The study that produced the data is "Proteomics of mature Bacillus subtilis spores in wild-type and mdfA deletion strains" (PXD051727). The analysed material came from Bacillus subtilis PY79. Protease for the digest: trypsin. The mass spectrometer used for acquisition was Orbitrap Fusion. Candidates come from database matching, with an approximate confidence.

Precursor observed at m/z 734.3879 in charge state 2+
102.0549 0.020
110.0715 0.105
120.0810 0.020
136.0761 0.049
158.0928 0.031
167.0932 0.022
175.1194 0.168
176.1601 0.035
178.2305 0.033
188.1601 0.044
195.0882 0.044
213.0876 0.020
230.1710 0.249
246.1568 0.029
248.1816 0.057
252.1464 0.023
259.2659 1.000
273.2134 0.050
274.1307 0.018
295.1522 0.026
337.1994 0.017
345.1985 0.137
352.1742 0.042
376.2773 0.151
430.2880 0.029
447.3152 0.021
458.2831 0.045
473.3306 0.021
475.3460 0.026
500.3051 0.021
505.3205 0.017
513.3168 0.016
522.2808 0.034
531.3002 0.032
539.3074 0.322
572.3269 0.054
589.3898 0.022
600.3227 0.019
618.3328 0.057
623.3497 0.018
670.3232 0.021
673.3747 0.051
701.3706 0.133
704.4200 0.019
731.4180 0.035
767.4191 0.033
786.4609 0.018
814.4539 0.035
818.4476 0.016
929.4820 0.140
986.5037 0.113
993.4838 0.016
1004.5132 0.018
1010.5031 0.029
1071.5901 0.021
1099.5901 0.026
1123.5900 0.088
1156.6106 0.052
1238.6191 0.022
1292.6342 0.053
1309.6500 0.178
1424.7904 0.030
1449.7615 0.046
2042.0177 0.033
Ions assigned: {"imm E": 102.05, "imm H": 110.07, "y1-NH3": 158.09, "y1": 175.12, "cleaved tag": 230.17, "y2-NH3": 295.15, "b1": 345.20, "y3-NH3": 352.17, "a2": 430.29, "b2": 458.28, "y5-NH3": 522.28, "y5": 539.31, "b3": 572.33, "a4": 673.37, "b4": 701.37, "y7": 767.42, "a5": 786.46, "b5": 814.45, "b6": 929.48, "b7": 986.50, "y9-NH3": 993.48, "y9": 1010.50, "a8": 1071.59, "b8": 1099.59, "y10": 1123.59, "b9": 1156.61}
Interpretation: [TMT6plex]-DLNEIDGIGHR, 99%
Modified residues: a TMT 6/10/11-plex tag on the N-terminus
Chemical formula: C59[13C]4H103N18[15N]O21
Cleavages seen: 10 of 10
From protein: Acetate kinase (ackA, P37877)
Residues: 79-89
Protein's organism: Bacillus subtilis